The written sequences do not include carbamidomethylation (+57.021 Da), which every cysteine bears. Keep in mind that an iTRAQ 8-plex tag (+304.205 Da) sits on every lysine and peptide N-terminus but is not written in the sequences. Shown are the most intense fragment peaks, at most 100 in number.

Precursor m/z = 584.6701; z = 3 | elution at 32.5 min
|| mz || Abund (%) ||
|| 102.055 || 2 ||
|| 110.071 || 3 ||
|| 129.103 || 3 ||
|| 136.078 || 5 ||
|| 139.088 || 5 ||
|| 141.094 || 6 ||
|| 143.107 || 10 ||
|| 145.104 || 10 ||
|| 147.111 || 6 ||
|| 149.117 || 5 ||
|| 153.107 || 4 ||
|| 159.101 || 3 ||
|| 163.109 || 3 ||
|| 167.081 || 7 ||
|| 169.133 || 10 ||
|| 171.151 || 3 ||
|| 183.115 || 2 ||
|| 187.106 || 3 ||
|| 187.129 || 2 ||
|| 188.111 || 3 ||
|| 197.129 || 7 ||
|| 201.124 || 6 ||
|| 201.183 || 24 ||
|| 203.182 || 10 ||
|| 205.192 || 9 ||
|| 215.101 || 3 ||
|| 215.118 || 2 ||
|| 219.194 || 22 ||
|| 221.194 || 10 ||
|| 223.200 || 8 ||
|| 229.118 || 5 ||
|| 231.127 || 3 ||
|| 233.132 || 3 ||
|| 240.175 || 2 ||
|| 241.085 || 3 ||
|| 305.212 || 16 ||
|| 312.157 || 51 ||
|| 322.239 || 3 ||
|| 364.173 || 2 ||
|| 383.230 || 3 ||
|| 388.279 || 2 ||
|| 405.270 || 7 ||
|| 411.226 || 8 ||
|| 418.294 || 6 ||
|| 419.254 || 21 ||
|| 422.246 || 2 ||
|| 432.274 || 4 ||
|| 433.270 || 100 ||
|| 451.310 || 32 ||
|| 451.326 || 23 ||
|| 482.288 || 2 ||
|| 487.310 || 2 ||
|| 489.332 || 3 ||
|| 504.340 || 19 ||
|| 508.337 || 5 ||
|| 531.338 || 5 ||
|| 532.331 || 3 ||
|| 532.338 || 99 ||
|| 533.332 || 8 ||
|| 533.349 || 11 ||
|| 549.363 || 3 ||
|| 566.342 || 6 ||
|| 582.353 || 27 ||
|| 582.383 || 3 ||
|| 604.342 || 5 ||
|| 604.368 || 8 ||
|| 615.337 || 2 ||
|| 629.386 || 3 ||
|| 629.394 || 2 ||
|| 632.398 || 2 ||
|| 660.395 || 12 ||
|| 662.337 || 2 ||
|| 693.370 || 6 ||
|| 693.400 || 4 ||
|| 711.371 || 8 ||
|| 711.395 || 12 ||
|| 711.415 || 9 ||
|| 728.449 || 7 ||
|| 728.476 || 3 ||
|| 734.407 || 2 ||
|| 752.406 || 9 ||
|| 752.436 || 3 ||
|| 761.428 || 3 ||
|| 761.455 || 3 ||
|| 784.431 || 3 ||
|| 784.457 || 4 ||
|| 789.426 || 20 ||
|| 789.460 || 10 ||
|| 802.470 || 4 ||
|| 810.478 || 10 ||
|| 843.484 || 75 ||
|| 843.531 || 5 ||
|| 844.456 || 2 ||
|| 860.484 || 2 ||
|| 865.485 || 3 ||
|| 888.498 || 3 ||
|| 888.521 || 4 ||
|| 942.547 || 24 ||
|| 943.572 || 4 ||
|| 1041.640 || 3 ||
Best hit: QVPVDVVEMK
Confidence: 99%
Runners-up: -
Calculated mass: 1751.0113 Da
Precursor error: -13.0 ppm
Intensity explained: 48%
Bond coverage: 9 of 9
Protein: Eukaryotic translation initiation factor 3 subunit B (EIF3B, A0ABI7W587)
Residues whose order the peaks leave open: none
Peak assignments: 451.326 = y1, 582.353 = y2, 711.395 = y3, 810.478 = y4, 433.270 = b1, 532.338 = b2, 629.394 = b3, 728.449 = b4, 843.484 = b5, 942.547 = b6, 1041.640 = b7, 693.400 = y3-H2O, 405.270 = a1, 504.340 = a2, 169.133 = int VP-CO, 187.106 = int VD-CO, 197.129 = int VP, 201.124 = int VE-CO, 215.101 = int VD, 229.118 = int VE, 102.055 = imm E, 305.212 = tag ion

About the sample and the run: The sample was prepared from Felis catus. Recorded for this sample: time: 7 days post-infection. Digestion was done with trypsin. The measurements were made on TripleTOF 5600.